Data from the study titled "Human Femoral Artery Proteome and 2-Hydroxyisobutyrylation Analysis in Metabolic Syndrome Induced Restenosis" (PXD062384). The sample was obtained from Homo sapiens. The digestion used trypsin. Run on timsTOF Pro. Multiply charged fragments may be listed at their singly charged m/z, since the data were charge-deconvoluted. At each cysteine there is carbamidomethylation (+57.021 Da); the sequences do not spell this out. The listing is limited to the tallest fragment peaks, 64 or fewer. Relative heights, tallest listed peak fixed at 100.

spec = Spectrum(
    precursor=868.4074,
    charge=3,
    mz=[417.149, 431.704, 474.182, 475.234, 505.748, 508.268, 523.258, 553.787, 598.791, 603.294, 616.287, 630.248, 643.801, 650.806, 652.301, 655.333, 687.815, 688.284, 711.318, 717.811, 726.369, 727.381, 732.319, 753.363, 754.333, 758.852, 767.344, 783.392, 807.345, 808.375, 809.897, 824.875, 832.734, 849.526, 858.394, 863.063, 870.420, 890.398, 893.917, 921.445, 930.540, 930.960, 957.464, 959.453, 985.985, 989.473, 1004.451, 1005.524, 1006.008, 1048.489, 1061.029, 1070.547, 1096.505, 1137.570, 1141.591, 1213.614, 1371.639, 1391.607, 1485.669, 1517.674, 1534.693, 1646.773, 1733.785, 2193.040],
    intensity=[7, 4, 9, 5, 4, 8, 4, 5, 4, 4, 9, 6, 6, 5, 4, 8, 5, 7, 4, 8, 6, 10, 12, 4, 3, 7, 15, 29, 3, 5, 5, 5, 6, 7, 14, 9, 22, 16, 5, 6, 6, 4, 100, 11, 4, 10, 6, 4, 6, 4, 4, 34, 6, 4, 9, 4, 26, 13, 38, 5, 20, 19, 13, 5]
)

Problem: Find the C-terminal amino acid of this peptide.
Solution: Arginine (R)

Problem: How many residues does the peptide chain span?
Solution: Residues: 22.

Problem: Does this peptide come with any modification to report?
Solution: None.

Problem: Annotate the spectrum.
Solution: [(508.268, "y_3"), (655.333, "y_4"), (726.369, "y_5"), (783.392, "y_6"), (870.420, "y_7"), (957.464, "y_8"), (1070.547, "y_9"), (1141.591, "y_10"), (930.960, "y_16^2"), (630.248, "b_5"), (890.398, "b_7"), (989.473, "b_8"), (616.287, "b_10^2"), (1391.607, "b_11"), (767.344, "b_13^2"), (1646.773, "b_14"), (1733.785, "b_15"), (1048.489, "b_19^2"), (858.394, "b_15-H2O^2")]

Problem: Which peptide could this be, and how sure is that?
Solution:
- DRDQDLFVQNCAALSSGAFWFR, 99%